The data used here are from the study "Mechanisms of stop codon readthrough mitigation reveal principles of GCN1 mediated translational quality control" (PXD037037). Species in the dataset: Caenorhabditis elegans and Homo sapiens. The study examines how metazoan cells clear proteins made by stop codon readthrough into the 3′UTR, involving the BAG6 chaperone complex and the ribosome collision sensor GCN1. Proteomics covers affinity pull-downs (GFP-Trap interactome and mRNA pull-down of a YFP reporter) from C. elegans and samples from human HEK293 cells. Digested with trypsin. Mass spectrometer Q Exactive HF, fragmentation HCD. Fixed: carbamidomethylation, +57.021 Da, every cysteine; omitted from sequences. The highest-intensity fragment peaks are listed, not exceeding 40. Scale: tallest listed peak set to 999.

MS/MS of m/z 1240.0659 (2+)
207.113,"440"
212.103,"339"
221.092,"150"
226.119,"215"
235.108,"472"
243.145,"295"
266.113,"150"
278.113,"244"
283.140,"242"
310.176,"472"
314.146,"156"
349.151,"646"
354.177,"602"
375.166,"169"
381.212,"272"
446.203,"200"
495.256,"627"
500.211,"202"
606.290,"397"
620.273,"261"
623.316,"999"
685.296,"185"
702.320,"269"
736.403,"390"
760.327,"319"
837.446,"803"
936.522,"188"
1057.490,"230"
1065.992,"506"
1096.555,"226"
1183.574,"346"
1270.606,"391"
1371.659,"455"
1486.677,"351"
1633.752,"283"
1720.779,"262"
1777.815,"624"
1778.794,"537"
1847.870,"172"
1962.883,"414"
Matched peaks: a2 207.113, internal-NP 212.103, internal-PAG 226.119, b2 235.108, internal-YN 278.113, internal-NPA 283.140, y2 310.176, internal-QNA 314.146, b3 349.151, internal-PAGQ 354.177, internal-YNP 375.166, y3 381.212, b4 446.203, y4 495.256, b5-NH3 500.211, y5-NH3 606.290, y5 623.316, b7-NH3 685.296, b7 702.320, y6 736.403, y7 837.446, y8 936.522, y20-NH3²⁺ 1057.490, y20²⁺ 1065.992, y9 1096.555, y10 1183.574, y11 1270.606, y12 1371.659, y13 1486.677, y14 1633.752, y15 1720.779, y16 1777.815, y18 1962.883
Peptide candidates: {"AYNPAGQGSFDTSSCVTIQNAYK": 0.99}
Modifications: only the fixed ones
Backbone bonds with an ion: 19 of 22
Protein match: Lysozyme-like protein 7 (lys-7, O16202)
Residues: 83-105